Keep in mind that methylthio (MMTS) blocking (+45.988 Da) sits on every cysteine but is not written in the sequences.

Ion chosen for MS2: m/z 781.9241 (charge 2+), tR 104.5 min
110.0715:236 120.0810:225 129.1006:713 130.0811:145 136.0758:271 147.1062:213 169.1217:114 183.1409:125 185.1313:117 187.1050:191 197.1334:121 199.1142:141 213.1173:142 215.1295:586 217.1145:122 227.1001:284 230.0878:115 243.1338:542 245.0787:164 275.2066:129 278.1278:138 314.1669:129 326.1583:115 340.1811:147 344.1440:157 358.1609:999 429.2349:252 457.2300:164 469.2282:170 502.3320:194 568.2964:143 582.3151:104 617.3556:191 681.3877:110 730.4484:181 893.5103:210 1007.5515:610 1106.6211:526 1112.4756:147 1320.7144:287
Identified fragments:
275.2066 y2 +KK
502.3320 y4 +NL
617.3556 y5 +D
730.4484 y6 +I
893.5103 y7 +Y
1007.5515 y8 +N
1106.6211 y9 +V
1320.7144 y11 +DV
243.1338 b2 +IE
358.1609 b3 +D
457.2300 b4 +V
129.1006 y1-H2O
429.2349 a4
245.0787 int. ED
344.1440 int. EDV
136.0758 imm. Y
ID: IEDVVNYIDNLKK
Certainty: 0.99
Modified residues: none; Molecular formula: C70H115N17O23; Mass error: -1.0 ppm; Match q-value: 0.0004; Protein match: Acyl carrier protein (acpP, A8FKM8); Taxon: Campylobacter jejuni; Order taken from the database: I1-E2, N10-L11

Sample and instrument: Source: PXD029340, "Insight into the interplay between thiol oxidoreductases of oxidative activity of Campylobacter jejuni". The sample derives from Campylobacter jejuni subsp. jejuni 81116. The sample: strain: 81116; genome: CP000814; material: cells; extract: periplasmic proteins (osmotic shock, TCA precipitation); medium: BHI with 5% fetal bovine serum; time: 16-18 h; setting: microaerobic, 37 °C. Proteins were digested with trypsin. Note that the instrument was Q Exactive.